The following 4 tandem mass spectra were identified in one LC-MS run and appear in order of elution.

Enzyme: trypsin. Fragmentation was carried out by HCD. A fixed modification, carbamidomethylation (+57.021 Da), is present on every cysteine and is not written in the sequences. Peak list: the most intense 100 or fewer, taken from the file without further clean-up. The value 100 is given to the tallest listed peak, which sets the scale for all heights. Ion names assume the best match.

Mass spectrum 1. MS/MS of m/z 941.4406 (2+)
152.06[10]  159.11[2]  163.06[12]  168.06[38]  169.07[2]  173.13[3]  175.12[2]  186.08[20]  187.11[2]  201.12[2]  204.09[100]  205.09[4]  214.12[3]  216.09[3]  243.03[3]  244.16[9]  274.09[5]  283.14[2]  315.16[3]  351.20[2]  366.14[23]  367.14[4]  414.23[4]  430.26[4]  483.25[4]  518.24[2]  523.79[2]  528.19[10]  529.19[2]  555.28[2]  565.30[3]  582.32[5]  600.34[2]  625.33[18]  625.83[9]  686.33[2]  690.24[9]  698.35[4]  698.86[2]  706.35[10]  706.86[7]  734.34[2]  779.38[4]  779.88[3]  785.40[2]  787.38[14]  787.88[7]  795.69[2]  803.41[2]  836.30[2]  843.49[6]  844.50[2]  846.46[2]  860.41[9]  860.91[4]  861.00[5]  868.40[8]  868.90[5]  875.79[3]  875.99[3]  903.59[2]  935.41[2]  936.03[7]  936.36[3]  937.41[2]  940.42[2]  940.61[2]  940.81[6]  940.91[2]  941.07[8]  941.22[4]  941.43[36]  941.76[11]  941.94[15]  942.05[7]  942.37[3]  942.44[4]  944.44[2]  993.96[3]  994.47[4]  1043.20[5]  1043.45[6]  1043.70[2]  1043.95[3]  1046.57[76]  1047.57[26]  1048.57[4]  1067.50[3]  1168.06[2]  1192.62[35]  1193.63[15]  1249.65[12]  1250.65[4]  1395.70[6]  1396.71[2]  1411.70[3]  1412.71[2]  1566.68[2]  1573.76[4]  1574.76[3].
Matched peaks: internal-VS-CO (159.11), oxonium HexNAc-2H2O (168.06), oxonium HexNAc-2H2O isotope (169.07), a2 (173.13), oxonium HexNAc-H2O (186.08), internal-VS (187.11), b2 (201.12), oxonium HexNAc (204.09), oxonium HexNAc isotope (205.09), internal-VN (214.12), y2 (244.16), b3 (315.16), oxonium HexHexNAc (366.14), oxonium HexHexNAc isotope (367.14), b4 (414.23), y4 (430.26), b5-H2O (483.25), Y1++ (523.79), oxonium Hex2HexNAc (528.19), oxonium Hex2HexNAc isotope (529.19), b6-H2O (582.32), b6 (600.34), Y2++ (625.33), Y2++ isotope (625.83), Y2+Fuc++ (698.35), Y2+Fuc++ isotope (698.86), Y3++ (706.35), Y3++ isotope (706.86), Y4++ (787.38), Y4++ isotope (787.88), Y0 (843.49), Y0 isotope (844.50), Y5++ (868.40), Y5++ isotope (868.90), Y1 (1046.57), Y1 isotope (1047.57), Y1 2nd isotope (1048.57), Y1+Fuc (1192.62), Y1+Fuc isotope (1193.63), Y2 (1249.65), Y2 isotope (1250.65), Y2+Fuc (1395.70), Y2+Fuc isotope (1396.71), Y3 (1411.70), Y4 (1573.76), Y4 isotope (1574.76)
Interpretation: TVNVSVPK carrying about 1038 Da of N-glycan of unsettled composition, 0.90

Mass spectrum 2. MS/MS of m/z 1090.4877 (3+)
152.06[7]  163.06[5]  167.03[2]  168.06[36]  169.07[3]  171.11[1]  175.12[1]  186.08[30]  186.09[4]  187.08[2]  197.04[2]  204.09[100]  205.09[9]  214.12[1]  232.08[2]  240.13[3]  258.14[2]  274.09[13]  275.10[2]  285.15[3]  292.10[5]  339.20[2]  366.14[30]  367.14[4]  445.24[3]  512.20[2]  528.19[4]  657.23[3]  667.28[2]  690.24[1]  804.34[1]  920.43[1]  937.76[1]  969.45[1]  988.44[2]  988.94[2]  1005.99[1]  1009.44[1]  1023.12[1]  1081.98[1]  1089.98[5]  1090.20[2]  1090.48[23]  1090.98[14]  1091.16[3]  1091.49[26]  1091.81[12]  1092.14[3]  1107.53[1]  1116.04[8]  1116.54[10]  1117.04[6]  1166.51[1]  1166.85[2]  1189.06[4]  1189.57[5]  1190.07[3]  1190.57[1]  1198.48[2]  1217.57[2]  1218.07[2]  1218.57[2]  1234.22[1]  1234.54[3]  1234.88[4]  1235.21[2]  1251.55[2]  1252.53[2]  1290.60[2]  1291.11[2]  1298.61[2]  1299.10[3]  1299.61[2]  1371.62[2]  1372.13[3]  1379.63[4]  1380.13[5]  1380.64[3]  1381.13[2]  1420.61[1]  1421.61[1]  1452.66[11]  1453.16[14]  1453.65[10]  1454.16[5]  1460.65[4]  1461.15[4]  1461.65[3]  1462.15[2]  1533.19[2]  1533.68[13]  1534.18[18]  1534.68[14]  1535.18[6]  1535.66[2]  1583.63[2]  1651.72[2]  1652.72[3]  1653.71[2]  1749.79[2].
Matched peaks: oxonium HexNAc-2H2O (168.06), oxonium HexNAc-2H2O isotope (169.07), b2 (171.11), y1 (175.12), oxonium HexNAc-H2O (186.08), oxonium HexNAc-H2O isotope (187.08), oxonium HexNAc (204.09), oxonium HexNAc isotope (205.09), b3-H2O (240.13), b3 (258.14), b4-H2O (339.20), oxonium HexHexNAc (366.14), oxonium HexHexNAc isotope (367.14), oxonium HexHexNAcFuc (512.20), oxonium Hex2HexNAc (528.19), y6 (667.28), y7 (804.34), precursor+++ (1090.48), Y1++ (1116.04), Y1++ isotope (1116.54), Y1++ 2nd isotope (1117.04), Y1+Fuc++ (1189.06), Y1+Fuc++ isotope (1189.57), Y1+Fuc++ 2nd isotope (1190.07), Y1+Fuc++ 3rd isotope (1190.57), Y2++ (1217.57), Y2++ isotope (1218.07), Y2++ 2nd isotope (1218.57), Y2+Fuc++ (1290.60), Y3++ (1298.61), Y3++ isotope (1299.10), Y3++ 2nd isotope (1299.61), Y4++ (1379.63), Y4++ isotope (1380.13), Y4++ 2nd isotope (1380.64), Y5++ (1460.65), Y5++ isotope (1461.15), Y5++ 2nd isotope (1461.65), Y5++ 3rd isotope (1462.15)
Interpretation: VASVININPNTTHSTGSCR with an N-glycan of about 1241 Da, composition not settled, 0.90

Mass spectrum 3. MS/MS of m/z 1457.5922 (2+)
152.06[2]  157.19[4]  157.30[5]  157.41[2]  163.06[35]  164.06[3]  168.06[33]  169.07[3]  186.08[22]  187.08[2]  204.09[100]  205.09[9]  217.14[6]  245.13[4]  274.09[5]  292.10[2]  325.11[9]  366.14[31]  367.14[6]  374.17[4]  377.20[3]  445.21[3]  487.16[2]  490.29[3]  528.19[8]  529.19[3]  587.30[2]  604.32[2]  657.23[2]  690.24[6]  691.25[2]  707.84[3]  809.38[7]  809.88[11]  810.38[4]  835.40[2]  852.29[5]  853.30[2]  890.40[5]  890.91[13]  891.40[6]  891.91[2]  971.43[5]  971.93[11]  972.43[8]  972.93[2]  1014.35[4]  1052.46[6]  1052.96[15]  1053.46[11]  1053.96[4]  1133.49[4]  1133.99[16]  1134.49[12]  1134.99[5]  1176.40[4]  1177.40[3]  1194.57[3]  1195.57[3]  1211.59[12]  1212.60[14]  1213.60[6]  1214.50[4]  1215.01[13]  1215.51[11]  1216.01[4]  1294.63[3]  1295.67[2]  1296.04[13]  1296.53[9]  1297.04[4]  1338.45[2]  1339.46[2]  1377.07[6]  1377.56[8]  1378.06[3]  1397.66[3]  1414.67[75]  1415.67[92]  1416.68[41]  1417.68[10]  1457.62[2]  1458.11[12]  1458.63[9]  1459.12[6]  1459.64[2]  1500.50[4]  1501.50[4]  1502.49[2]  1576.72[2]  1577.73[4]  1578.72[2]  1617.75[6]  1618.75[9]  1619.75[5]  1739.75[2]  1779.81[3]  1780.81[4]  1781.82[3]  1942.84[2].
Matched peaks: oxonium HexNAc-2H2O (168.06), oxonium HexNAc-2H2O isotope (169.07), oxonium HexNAc-H2O (186.08), oxonium HexNAc-H2O isotope (187.08), oxonium HexNAc (204.09), oxonium HexNAc isotope (205.09), a2 (217.14), b2 (245.13), oxonium HexHexNAc (366.14), oxonium HexHexNAc isotope (367.14), b3 (374.17), y3 (377.20), b4 (445.21), y4 (490.29), oxonium Hex2HexNAc (528.19), oxonium Hex2HexNAc isotope (529.19), y5-NH3 (587.30), y5 (604.32), Y1++ (707.84), Y2++ (809.38), Y2++ isotope (809.88), Y2++ 2nd isotope (810.38), b7 (835.40), Y3++ (890.40), Y4++ (971.43), Y4++ isotope (971.93), Y4++ 2nd isotope (972.43), Y4++ 3rd isotope (972.93), Y5++ (1052.46), Y0 (1211.59), Y0 isotope (1212.60), Y0 2nd isotope (1213.60), Y1 (1414.67), Y1 isotope (1415.67), Y1 2nd isotope (1416.68), Y1 3rd isotope (1417.68), Y2 (1617.75), Y2 isotope (1618.75), Y2 2nd isotope (1619.75), Y3 (1779.81), Y3 isotope (1780.81), Y3 2nd isotope (1781.82)
Interpretation: MLEAYNLTEK plus an N-glycan near 1703 Da; its composition is open, 0.90

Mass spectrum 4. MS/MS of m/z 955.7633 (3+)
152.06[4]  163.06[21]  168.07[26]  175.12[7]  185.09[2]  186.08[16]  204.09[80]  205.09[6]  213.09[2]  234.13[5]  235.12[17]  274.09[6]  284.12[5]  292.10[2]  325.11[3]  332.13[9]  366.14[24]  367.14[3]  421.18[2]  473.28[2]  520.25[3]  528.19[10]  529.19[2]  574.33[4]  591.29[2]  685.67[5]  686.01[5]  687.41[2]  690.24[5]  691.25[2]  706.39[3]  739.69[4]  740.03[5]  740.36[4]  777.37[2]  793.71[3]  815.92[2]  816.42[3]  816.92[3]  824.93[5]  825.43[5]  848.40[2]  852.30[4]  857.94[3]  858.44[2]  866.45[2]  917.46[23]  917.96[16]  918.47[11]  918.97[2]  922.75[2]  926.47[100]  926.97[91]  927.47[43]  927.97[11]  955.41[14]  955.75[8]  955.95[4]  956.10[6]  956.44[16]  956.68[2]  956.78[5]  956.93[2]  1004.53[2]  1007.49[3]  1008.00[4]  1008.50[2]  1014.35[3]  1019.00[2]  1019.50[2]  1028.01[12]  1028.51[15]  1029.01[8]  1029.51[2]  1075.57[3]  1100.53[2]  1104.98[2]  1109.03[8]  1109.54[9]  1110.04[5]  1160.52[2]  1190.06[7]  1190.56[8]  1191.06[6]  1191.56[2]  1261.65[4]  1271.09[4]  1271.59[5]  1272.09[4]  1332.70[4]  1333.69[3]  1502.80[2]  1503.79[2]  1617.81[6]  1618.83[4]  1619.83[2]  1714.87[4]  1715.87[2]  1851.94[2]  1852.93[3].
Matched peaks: oxonium HexNAc-2H2O (168.07), y1 (175.12), internal-PD-CO (185.09), oxonium HexNAc-H2O (186.08), oxonium HexNAc (204.09), oxonium HexNAc isotope (205.09), internal-PD (213.09), b2 (235.12), internal-PDA (284.12), b3-H2O (332.13), oxonium HexHexNAc (366.14), oxonium HexHexNAc isotope (367.14), b4 (421.18), y4 (473.28), b5 (520.25), oxonium Hex2HexNAc (528.19), oxonium Hex2HexNAc isotope (529.19), y5 (574.33), b6 (591.29), Y2+++ (685.67), Y2+++ isotope (686.01), y6 (687.41), Y3+++ (739.69), Y3+++ isotope (740.03), Y3+++ 2nd isotope (740.36), b7 (777.37), Y4+++ (793.71), Y0++ (824.93), Y0++ isotope (825.43), b8 (848.40), Y1++ (926.47), Y1++ isotope (926.97), Y1++ 2nd isotope (927.47), Y1++ 3rd isotope (927.97), Y2++ (1028.01), Y2++ isotope (1028.51), Y2++ 2nd isotope (1029.01), Y2++ 3rd isotope (1029.51), Y3++ (1109.03), Y3++ isotope (1109.54), Y3++ 2nd isotope (1110.04), Y4++ (1190.06), Y4++ isotope (1190.56), Y4++ 2nd isotope (1191.06), Y4++ 3rd isotope (1191.56), Y5++ (1271.09), Y5++ isotope (1271.59), Y5++ 2nd isotope (1272.09), Y1 (1851.94), Y1 isotope (1852.93)
Interpretation: HPDAVAWANLTNAIR plus an N-glycan near 1216 Da; its composition is open, 0.90